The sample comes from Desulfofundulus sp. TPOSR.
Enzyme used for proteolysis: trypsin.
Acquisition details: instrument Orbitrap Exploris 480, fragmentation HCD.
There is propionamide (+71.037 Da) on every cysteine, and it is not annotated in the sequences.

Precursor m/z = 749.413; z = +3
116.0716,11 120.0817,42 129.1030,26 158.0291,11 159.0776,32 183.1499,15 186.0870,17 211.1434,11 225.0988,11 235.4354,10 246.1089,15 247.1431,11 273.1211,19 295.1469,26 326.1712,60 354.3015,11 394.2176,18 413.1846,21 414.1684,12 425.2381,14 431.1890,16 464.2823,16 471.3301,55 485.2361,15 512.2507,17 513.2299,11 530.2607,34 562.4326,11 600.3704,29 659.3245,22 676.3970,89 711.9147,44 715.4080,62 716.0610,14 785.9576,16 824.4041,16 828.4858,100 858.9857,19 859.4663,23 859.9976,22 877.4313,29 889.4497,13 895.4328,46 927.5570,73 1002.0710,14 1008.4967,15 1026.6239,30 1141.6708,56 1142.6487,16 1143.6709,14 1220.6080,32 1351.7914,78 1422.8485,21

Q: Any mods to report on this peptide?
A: None to report.

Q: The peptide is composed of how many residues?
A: 21 residues in total.

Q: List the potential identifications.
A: TGSGQVFFAPLDVVLDEPVKK [0.99]

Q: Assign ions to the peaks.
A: 120.08 -> Imm-F, 129.10 -> y(1)-H2O, 159.08 -> b(2), 183.15 -> internal-PL-CO, 186.09 -> internal-GQ, 211.14 -> internal-PL, 246.11 -> b(3), 247.14 -> internal-VF, 273.12 -> internal-SGQ, 295.15 -> internal-FF, 326.17 -> internal-PLD, 394.22 -> internal-VFF, 413.18 -> b(5)-H2O, 414.17 -> b(5)-NH3, 425.24 -> internal-PLDV, 431.19 -> b(5), 464.28 -> y(8)++, 471.33 -> y(4), 512.25 -> b(6)-H2O, 513.23 -> b(6)-NH3, 530.26 -> b(6), 600.37 -> y(5), 659.32 -> b(7)-H2O, 676.40 -> y(12)++, 711.91 -> y(13)++, 715.41 -> y(6), 824.40 -> b(8), 828.49 -> y(7), 858.99 -> y(15)++, 877.43 -> b(9)-H2O, 895.43 -> b(9), 927.56 -> y(8), 1026.62 -> y(9), 1220.61 -> b(12), 1351.79 -> y(12), 1422.85 -> y(13)

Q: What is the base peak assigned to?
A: Ion y(7) is the peak at m/z 828.4858: the last 7 residues (LDEPVKK), charge 1+.

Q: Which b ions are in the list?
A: b2, b3, b5, b6, b8, b9 and b12.

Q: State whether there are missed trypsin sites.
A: After K20; 1 in total.

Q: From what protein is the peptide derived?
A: Endonuclease, Uma2 family (Restriction endonuclease fold) (SAMN02745219_02779, A0A1M6K3C7, Desulfofundulus thermosubterraneus), residues 62 to 82.